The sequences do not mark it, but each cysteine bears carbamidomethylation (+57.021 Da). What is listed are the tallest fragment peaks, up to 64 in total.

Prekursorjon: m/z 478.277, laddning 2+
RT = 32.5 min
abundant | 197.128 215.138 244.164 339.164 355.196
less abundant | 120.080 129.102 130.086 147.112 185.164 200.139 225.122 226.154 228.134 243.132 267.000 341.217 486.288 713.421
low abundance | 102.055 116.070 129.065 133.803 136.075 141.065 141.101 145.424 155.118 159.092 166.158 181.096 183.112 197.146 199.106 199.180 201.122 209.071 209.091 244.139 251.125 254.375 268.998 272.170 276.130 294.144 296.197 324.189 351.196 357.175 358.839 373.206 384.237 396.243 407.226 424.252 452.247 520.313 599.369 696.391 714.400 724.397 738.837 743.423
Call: no peptide assigned
Observed mass: 954.539 Da

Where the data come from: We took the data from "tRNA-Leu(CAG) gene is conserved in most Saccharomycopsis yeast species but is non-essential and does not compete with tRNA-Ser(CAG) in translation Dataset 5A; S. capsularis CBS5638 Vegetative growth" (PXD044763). The sample derives from Saccharomycopsis capsularis. Sample details: strain: CBS5638; material: cells; time: 3 days (vegetative growth); medium: YPD agar. Cleaved with trypsin. Acquisition: HCD on Q Exactive.